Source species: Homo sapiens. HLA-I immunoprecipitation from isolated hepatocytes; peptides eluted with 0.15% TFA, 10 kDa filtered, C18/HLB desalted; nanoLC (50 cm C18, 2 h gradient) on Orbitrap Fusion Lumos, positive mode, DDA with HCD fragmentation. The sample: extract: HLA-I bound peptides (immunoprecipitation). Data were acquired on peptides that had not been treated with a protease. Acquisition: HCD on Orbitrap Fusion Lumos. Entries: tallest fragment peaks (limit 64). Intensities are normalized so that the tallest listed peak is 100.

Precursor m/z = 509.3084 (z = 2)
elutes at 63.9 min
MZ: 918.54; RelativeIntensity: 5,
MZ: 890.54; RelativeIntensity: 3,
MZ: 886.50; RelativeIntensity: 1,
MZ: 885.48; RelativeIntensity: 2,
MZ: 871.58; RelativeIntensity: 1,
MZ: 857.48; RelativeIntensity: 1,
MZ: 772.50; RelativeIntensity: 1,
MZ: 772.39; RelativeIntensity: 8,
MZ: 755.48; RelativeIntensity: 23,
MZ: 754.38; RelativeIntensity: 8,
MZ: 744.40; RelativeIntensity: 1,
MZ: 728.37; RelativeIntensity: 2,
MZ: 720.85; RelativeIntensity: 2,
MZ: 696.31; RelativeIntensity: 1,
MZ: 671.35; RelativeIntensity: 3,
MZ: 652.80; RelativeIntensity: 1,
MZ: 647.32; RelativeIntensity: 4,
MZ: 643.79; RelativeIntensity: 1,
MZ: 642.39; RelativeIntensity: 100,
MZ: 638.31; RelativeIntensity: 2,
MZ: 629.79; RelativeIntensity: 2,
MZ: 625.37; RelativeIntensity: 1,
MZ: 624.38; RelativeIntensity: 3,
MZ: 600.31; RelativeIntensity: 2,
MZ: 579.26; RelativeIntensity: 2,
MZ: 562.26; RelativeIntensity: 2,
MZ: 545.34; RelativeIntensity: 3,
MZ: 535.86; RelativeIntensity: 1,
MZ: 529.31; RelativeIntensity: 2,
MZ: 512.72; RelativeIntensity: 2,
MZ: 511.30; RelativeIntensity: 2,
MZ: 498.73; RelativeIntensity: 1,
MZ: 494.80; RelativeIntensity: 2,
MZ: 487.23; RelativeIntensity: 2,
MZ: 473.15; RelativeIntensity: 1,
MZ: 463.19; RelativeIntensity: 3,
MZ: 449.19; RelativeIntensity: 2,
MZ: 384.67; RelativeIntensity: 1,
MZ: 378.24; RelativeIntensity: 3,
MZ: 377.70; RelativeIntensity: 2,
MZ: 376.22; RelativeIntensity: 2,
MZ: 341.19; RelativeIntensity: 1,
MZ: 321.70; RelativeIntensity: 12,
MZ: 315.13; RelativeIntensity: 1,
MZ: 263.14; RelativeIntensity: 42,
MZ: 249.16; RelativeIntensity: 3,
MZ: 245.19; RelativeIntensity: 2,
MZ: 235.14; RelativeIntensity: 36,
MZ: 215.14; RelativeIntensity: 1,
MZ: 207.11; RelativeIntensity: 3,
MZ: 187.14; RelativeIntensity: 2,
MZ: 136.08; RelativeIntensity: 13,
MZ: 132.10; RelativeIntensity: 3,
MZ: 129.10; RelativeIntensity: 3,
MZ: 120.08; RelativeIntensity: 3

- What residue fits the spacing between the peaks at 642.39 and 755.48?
  Gap of 113.09 observed, consistent with residue mass 113.08 for leucine or isoleucine (L/I).

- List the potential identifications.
  VYIPSRVAL
Estimated confidence: confident

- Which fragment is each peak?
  {"132.10": "y1", "545.34": "y5", "642.39": "y6", "321.70": "y6++", "755.48": "y7", "378.24": "y7++", "918.54": "y8", "263.14": "b2", "376.22": "b3", "624.38": "y6-H2O", "625.37": "y6-NH3", "235.14": "a2", "341.19": "int PSR", "511.30": "int PSRVA", "136.08": "immonium Y"}